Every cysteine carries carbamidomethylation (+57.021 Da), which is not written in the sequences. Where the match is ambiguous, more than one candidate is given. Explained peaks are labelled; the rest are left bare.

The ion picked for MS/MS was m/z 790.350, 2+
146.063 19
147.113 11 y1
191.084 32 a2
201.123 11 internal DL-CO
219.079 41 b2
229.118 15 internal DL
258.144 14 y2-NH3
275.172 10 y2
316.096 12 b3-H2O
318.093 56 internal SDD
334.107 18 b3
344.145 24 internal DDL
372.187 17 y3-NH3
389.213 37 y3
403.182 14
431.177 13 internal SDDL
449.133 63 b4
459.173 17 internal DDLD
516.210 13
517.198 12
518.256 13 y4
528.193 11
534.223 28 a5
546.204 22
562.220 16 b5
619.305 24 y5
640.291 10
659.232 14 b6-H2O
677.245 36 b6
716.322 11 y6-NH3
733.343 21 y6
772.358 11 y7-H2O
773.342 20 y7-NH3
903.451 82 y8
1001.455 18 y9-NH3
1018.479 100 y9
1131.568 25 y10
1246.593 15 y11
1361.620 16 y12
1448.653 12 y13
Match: MSDDLDIGNTENQK (confidence 99%)
Chemical formula: C62H102N18O28S
Monoisotopic mass: 1578.6832 Da
Bonds covered: 12 of 13
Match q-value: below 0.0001
Organism: Trichoplusia ni
Order not fixed by the main ion series: I7-G8

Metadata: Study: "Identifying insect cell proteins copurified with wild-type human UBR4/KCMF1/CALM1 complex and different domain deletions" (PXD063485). Taxonomy: Trichoplusia ni. The sample: strain: High Five cells; material: purified recombinant human UBR4/KCMF1/CALM1 complex with copurified insect proteins; extract: HisTrap affinity and size-exclusion purification. Enzymatic digestion was performed using trypsin. Acquisition details: instrument Orbitrap Exploris 480, fragmentation HCD.